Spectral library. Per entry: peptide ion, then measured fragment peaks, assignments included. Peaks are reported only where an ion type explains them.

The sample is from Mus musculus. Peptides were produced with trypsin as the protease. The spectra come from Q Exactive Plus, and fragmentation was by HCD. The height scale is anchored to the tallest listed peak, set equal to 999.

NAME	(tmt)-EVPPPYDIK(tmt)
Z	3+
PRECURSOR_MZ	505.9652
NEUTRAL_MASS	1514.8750
- 102.055=59 = imm E
- 136.075=149 = imm Y
- 169.133=12 = int. VP-CO
- 197.128=18 = int. VP
- 201.123=40 = int. DI-CO
- 229.118=63 = int. DI
- 230.170=401 = tag ion
- 245.180=38 = y2^2
- 331.216=40 = a1
- 359.212=209 = b1
- 359.246=16 = y1-NH3
- 376.150=26 = int. PYD
- 376.275=483 = y1
- 430.285=72 = a2
- 458.280=999 = b2
- 471.349=15 = y2-H2O
- 473.202=23 = int. PPYD
- 481.280=25 = y6^2
- 489.358=295 = y2
- 555.333=42 = b3
- 604.386=134 = y3
- 767.450=48 = y4
- 864.498=54 = y5
Estimated confidence: high